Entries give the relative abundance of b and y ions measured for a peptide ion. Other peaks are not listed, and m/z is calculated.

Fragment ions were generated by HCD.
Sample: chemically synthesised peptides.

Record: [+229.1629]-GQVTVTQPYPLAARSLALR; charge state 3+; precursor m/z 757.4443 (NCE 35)
peak 175.12 / 999 [y1+]
peak 287.19 / 185 [b1+]
peak 288.20 / 74 [y2+]
peak 359.24 / 74 [y3+]
peak 415.25 / 555 [b2+]
peak 514.32 / 481 [b3+]
peak 534.34 / 259 [y10++]
peak 559.36 / 111 [y5+]
peak 615.37 / 703 [b4+]
peak 664.40 / 333 [y12++]
peak 714.43 / 629 [b5+]
peak 728.43 / 148 [y13++]
peak 778.95 / 148 [y14++]
peak 815.48 / 481 [b6+]
peak 828.48 / 185 [y15++]
peak 856.49 / 74 [b14++]
peak 879.01 / 259 [y16++]
peak 928.54 / 222 [y17++]
peak 943.54 / 629 [b7+]
peak 956.55 / 74 [b16++]
peak 992.06 / 185 [b17++]
peak 992.57 / 296 [y18++]
peak 1040.59 / 111 [b8+]
peak 1048.61 / 370 [b18++]
peak 1067.67 / 296 [y10+]
peak 1203.66 / 74 [b9+]
peak 1327.78 / 259 [y12+]
peak 1912.09 / 74 [b16+]

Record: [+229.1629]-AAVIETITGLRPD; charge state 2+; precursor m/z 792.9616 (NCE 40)
peak 231.10 / 509 [y2+]
peak 301.21 / 729 [b1+]
peak 372.24 / 999 [b2+]
peak 387.20 / 80 [y3+]
peak 471.31 / 869 [b3+]
peak 500.28 / 40 [y4+]
peak 557.30 / 130 [y5+]
peak 584.40 / 400 [b4+]
peak 658.35 / 110 [y6+]
peak 677.92 / 210 [b11++]
peak 713.44 / 500 [b5+]
peak 726.44 / 50 [b12++]
peak 771.44 / 160 [y7+]
peak 814.49 / 400 [b6+]
peak 872.48 / 280 [y8+]
peak 927.57 / 90 [b7+]
peak 1001.53 / 170 [y9+]
peak 1028.62 / 70 [b8+]
peak 1085.64 / 50 [b9+]
peak 1114.61 / 260 [y10+]
peak 1198.72 / 40 [b10+]
peak 1213.68 / 160 [y11+]
peak 1284.72 / 200 [y12+]

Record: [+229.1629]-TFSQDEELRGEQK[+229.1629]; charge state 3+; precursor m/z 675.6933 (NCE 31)
peak 331.22 / 125 [b1+]
peak 376.28 / 62 [y1+]
peak 478.29 / 62 [b2+]
peak 480.30 / 812 [y6++]
peak 504.33 / 187 [y2+]
peak 544.82 / 187 [y7++]
peak 609.34 / 999 [y8++]
peak 666.85 / 62 [y9++]
peak 668.34 / 125 [b9++]
peak 690.40 / 250 [y4+]
peak 693.38 / 62 [b4+]
peak 761.37 / 187 [b11++]
peak 774.40 / 125 [y11++]
peak 808.40 / 500 [b5+]
peak 847.93 / 187 [y12++]
peak 937.45 / 187 [b6+]
peak 1066.49 / 375 [b7+]

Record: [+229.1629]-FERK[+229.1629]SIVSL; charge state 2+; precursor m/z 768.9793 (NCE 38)
peak 219.13 / 160 [y2+]
peak 377.24 / 130 [b1+]
peak 506.28 / 210 [b2+]
peak 510.32 / 90 [b4++]
peak 516.34 / 430 [y7++]
peak 553.84 / 290 [b5++]
peak 580.86 / 100 [y8++]
peak 610.38 / 999 [b6++]
peak 659.92 / 989 [b7++]
peak 662.38 / 160 [b3+]
peak 703.43 / 569 [b8++]
peak 875.58 / 120 [y6+]
peak 1031.68 / 90 [y7+]
peak 1160.72 / 90 [y8+]
peak 1219.76 / 90 [b6+]

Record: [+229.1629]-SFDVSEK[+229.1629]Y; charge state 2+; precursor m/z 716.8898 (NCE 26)
peak 317.20 / 150 [b1+]
peak 464.27 / 100 [b2+]
peak 539.34 / 270 [y2+]
peak 579.30 / 999 [b3+]
peak 626.35 / 679 [b7++]
peak 668.38 / 100 [y3+]
peak 678.37 / 270 [b4+]
peak 755.41 / 310 [y4+]
peak 765.40 / 80 [b5+]
peak 854.48 / 959 [y5+]
peak 894.44 / 250 [b6+]
peak 969.51 / 290 [y6+]
peak 1116.58 / 210 [y7+]

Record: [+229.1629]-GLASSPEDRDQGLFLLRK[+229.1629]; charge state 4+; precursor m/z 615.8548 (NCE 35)
peak 287.19 / 154 [b1+]
peak 376.28 / 461 [y1+]
peak 400.28 / 230 [b2+]
peak 471.31 / 307 [b3+]
peak 492.31 / 768 [y10+++]
peak 530.65 / 999 [y11+++]
peak 538.36 / 154 [y7++]
peak 558.34 / 384 [b4+]
peak 571.80 / 77 [b9++]
peak 602.39 / 615 [y8++]
peak 606.01 / 154 [y13+++]
peak 629.32 / 307 [b10++]
peak 645.38 / 461 [b5+]
peak 659.91 / 307 [y9++]
peak 687.71 / 77 [y16+++]
peak 695.71 / 154 [b17+++]
peak 721.86 / 307 [b12++]
peak 725.41 / 77 [y17+++]
peak 737.96 / 77 [y10++]
peak 778.40 / 538 [b13++]
peak 851.93 / 538 [b14++]
peak 871.47 / 384 [b7+]
peak 908.48 / 230 [b15++]
peak 986.50 / 307 [b8+]
peak 1031.07 / 77 [y16++]

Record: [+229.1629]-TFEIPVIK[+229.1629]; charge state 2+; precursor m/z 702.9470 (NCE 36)
peak 331.22 / 150 [b1+]
peak 376.28 / 360 [y1+]
peak 478.29 / 100 [b2+]
peak 489.36 / 170 [y2+]
peak 588.43 / 40 [y3+]
peak 607.33 / 779 [b3+]
peak 685.48 / 999 [y4+]
peak 720.41 / 519 [b4+]
peak 798.57 / 130 [y5+]
peak 817.47 / 20 [b5+]
peak 916.53 / 100 [b6+]
peak 927.61 / 80 [y6+]
peak 1029.62 / 60 [b7+]
peak 1074.68 / 100 [y7+]

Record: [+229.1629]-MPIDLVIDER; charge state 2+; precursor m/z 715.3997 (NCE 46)
peak 175.12 / 539 [y1+]
peak 304.16 / 999 [y2+]
peak 361.21 / 360 [b1+]
peak 419.19 / 40 [y3+]
peak 458.26 / 40 [b2+]
peak 532.27 / 20 [y4+]
peak 571.35 / 40 [b3+]
peak 631.34 / 30 [y5+]
peak 686.37 / 480 [b4+]
peak 744.43 / 180 [y6+]
peak 799.46 / 120 [b5+]
peak 859.45 / 30 [y7+]
peak 898.53 / 30 [b6+]
peak 972.54 / 10 [y8+]
peak 1069.59 / 60 [y9+]

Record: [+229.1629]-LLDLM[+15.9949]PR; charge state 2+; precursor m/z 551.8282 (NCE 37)
peak 175.12 / 110 [y1+]
peak 272.17 / 130 [y2+]
peak 343.25 / 220 [b1+]
peak 456.34 / 100 [b2+]
peak 532.29 / 200 [y4+]
peak 571.37 / 999 [b3+]
peak 647.32 / 20 [y5+]
peak 684.45 / 350 [b4+]
peak 760.40 / 50 [y6+]
peak 831.48 / 90 [b5+]

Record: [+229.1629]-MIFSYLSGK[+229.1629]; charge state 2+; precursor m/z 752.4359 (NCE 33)
peak 361.21 / 999 [b1+]
peak 376.28 / 150 [y1+]
peak 433.30 / 370 [y2+]
peak 474.29 / 809 [b2+]
peak 520.33 / 649 [y3+]
peak 621.36 / 440 [b3+]
peak 633.41 / 430 [y4+]
peak 708.40 / 340 [b4+]
peak 796.48 / 300 [y5+]
peak 871.46 / 270 [b5+]
peak 883.51 / 470 [y6+]
peak 984.54 / 240 [b6+]
peak 1030.58 / 619 [y7+]
peak 1071.57 / 130 [b7+]
peak 1128.60 / 30 [b8+]
peak 1143.66 / 360 [y8+]

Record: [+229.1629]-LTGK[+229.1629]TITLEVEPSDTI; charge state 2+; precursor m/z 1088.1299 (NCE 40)
peak 132.10 / 20 [y1+]
peak 233.15 / 90 [y2+]
peak 343.25 / 140 [b1+]
peak 348.18 / 10 [y3+]
peak 435.21 / 10 [y4+]
peak 444.30 / 90 [b2+]
peak 501.32 / 30 [b3+]
peak 532.26 / 160 [y5+]
peak 643.93 / 330 [b8++]
peak 708.45 / 999 [b9++]
peak 757.98 / 160 [b10++]
peak 822.50 / 100 [b11++]
peak 858.58 / 110 [b4+]
peak 959.63 / 110 [b5+]
peak 1072.71 / 80 [b6+]
peak 1173.76 / 90 [b7+]
peak 1286.84 / 50 [b8+]
peak 1415.89 / 110 [b9+]
peak 1514.96 / 10 [b10+]
peak 1644.00 / 10 [b11+]

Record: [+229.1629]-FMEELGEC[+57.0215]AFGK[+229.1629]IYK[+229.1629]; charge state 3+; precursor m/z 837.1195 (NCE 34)
peak 376.28 / 999 [y1+]
peak 377.24 / 999 [b1+]
peak 533.85 / 500 [y5++]
peak 539.34 / 999 [y2+]
peak 637.32 / 500 [b3+]
peak 652.42 / 500 [y3+]
peak 722.92 / 500 [y8++]
peak 766.36 / 500 [b4+]
peak 815.96 / 999 [y10++]
peak 929.47 / 500 [b12++]

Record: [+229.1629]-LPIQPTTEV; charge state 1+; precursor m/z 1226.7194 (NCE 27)
peak 343.25 / 330 [b1+]
peak 348.18 / 10 [y3+]
peak 440.31 / 30 [b2+]
peak 546.28 / 250 [y5+]
peak 553.39 / 210 [b3+]
peak 674.34 / 90 [y6+]
peak 681.45 / 999 [b4+]
peak 778.50 / 20 [b5+]
peak 879.55 / 100 [b6+]
peak 884.47 / 629 [y8+]
peak 980.60 / 90 [b7+]
peak 1109.64 / 190 [b8+]

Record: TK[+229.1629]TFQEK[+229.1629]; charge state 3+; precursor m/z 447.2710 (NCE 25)
peak 280.68 / 90 [b3++]
peak 317.19 / 190 [y3++]
peak 354.22 / 30 [b4++]
peak 376.28 / 470 [y1+]
peak 390.73 / 90 [y4++]
peak 418.25 / 60 [b5++]
peak 459.31 / 689 [b2+]
peak 505.32 / 819 [y2+]
peak 560.36 / 799 [b3+]
peak 619.88 / 20 [y6++]
peak 633.38 / 999 [y3+]
peak 707.43 / 280 [b4+]
peak 780.45 / 70 [y4+]
peak 881.49 / 20 [y5+]